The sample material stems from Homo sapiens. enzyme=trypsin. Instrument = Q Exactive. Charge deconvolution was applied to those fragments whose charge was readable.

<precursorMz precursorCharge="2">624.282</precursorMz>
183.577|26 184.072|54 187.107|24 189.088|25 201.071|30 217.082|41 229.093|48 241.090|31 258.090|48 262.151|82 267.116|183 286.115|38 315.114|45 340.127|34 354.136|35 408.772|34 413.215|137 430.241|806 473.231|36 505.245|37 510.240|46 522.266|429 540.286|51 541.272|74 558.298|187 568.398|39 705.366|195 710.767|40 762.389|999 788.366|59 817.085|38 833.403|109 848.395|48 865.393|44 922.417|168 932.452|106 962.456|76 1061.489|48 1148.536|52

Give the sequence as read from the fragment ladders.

The precursor, m/z 624.282 with charge state 2+, has neutral mass 1246.549 Da.

Reading from the C-terminal end, the y series starts at water plus a proton (19.018):
y2 262.151: +243.133 = maybe D + K, or R + S; order not shown
y4 430.241: +168.090 = maybe A + P; order not shown
y5 558.298: +128.057 = Q
y6 705.366: +147.068 = F
y7 762.389: +57.023 = G
y8 865.393: +103.004 = C
y9 962.456: +97.063 = P
What is left from the last y ion to MH+: 285.10 = a gap, not read here

b series, N-terminal end first, starting from the mass of a proton (1.007):
b 229.093: +228.086 = maybe M + P, or N + N; order not shown
b 286.115: +57.022 = G

So far the sequence reads <gap 228.086>GPCGFQ<gap 168.090><gap 243.133>, with masses in place of the unread parts.

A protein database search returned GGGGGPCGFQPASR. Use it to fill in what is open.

The gap of 228.086 is GGGG, calculated 228.086.
The gap of 168.090 is PA, calculated 168.090.
The gap of 243.133 is SR, calculated 243.133.
Its calculated mass is 1246.551 Da, and the precursor gives 1246.549.

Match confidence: high
Fragment assignments: 201.071 (int. PC); 229.093 (b4); 258.090 (int. GPC); 262.151 (y2); 286.115 (b5); 315.114 (int. GGPC); 413.215 (y4-NH3); 430.241 (y4); 510.240 (y10(2+)); 540.286 (y5-H2O); 541.272 (y5-NH3); 558.298 (y5); 705.366 (y6); 762.389 (y7); 865.393 (y8); 962.456 (y9)